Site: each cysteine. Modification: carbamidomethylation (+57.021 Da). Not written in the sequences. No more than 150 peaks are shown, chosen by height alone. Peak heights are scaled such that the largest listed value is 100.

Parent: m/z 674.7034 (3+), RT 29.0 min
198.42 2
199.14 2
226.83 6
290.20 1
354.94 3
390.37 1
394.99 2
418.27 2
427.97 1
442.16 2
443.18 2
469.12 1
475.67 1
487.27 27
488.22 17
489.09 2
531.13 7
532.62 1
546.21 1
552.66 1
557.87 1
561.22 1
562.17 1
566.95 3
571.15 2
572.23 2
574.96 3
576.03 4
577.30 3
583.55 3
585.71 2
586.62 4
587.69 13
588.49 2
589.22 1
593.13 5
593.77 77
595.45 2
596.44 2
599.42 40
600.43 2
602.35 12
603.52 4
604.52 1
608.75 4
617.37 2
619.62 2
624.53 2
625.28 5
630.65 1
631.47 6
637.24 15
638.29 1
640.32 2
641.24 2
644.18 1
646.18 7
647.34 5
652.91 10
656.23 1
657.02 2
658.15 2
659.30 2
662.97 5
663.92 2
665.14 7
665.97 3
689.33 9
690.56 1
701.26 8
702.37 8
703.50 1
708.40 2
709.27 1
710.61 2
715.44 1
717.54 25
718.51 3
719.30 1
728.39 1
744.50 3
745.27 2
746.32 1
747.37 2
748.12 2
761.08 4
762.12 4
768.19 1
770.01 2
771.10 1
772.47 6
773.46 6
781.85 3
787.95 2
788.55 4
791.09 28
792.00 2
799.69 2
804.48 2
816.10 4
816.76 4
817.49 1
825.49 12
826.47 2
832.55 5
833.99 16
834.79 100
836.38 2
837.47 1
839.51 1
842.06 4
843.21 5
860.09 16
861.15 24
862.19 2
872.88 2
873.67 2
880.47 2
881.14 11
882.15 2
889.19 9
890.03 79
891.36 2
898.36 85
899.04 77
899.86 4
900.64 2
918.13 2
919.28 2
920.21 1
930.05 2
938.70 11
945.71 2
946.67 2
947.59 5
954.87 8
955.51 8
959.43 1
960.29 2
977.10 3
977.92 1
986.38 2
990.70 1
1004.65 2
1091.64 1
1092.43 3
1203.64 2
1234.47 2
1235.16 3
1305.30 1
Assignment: LLQSFETAKSEVSAIRDK
Match confidence: 0.99
Other contenders: n/a
Modified residues: none; Molecular formula: C88H148N24O30; Theoretical neutral mass: 2021.0793 Da; Mass error: +4.5 ppm; Explained intensity: 39%; Cleavages seen: 13 of 17; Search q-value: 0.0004; Species: Trichococcus patagoniensis; Observed mass: 2021.088 Da; Order taken from the database: T7-A8, K9-E11, A14-I15
Ions assigned: y3 at 418.27, b4 at 442.16, y10²⁺ at 566.95, b16³⁺ at 587.69, y16³⁺ at 599.42, y5 at 602.35, y5 M+1 at 603.52, y17³⁺ at 637.24, y12²⁺ at 652.91, y6 at 689.33, b6-NH3 at 701.26, y13²⁺ at 717.54, y7 at 788.55, y14²⁺ at 791.09, y15-H2O²⁺ at 825.49, y15²⁺ at 834.79, b16²⁺ at 881.14, y16²⁺ at 898.36, b17²⁺ at 938.70, y17²⁺ at 954.87

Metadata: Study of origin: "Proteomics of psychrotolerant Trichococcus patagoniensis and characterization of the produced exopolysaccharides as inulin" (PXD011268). Organism: Trichococcus patagoniensis. Conditions of this sample: strain: DSM 18806T; material: cells; treatment: growth at 0 °C; extract: French press lysate, in-gel tryptic digest; fraction: gel slice b. Digestion enzyme: trypsin. Spectra were acquired by CID fragmentation; the instrument was LTQ Orbitrap. Fragment masses are of low resolution, good to about 0.5 m/z.